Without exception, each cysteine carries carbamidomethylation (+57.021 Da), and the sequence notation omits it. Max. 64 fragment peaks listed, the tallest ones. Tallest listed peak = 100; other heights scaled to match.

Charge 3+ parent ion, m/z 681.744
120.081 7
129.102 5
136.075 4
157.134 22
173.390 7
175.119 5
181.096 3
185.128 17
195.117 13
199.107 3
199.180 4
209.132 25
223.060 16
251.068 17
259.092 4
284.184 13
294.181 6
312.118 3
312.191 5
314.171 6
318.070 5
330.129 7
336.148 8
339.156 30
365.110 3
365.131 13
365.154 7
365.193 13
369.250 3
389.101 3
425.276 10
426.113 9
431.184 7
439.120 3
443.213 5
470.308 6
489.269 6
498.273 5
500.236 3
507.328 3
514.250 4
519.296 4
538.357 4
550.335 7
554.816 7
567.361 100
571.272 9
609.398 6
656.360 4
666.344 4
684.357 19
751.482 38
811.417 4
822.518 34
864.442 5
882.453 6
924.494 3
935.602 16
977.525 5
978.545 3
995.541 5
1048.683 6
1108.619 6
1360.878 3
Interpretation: AIEEAGIPTIIIAALPPVVR (confidence 0.99)
Modified residues: none | Theoretical neutral mass: 2042.2140 Da | Matched intensity: 62% | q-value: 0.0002 | Order taken from the database: A1-I2, P8-T9, A14-L15, P17-V19
Peak labels: 157.134 a2 | 175.119 y1 | 181.096 internal-PT-H2O | 185.128 b2 | 199.107 internal-PT | 259.092 internal-EE | 284.184 y5^2 | 294.181 internal-PPV | 312.118 internal-EEA-H2O | 312.191 internal-IPT | 314.171 b3 | 330.129 internal-EEA | 369.250 internal-IIAA | 425.276 internal-IPTI | 443.213 b4 | 470.308 y4 | 514.250 b5 | 538.357 internal-PTIII | 550.335 y5-NH3 | 567.361 y5 | 571.272 b6 | 609.398 internal-PTIIIA | 656.360 a7 | 666.344 b7-H2O | 684.357 b7 | 751.482 y7 | 822.518 y8 | 864.442 b9-H2O | 882.453 b9 | 935.602 y9 | 977.525 b10-H2O | 995.541 b10 | 1048.683 y10 | 1108.619 b11

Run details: Experimental condition: organism: human gut microbiota; material: fecal microbes (stool). Protease used: trypsin. MS/MS on Orbitrap Fusion, fragmentation by HCD.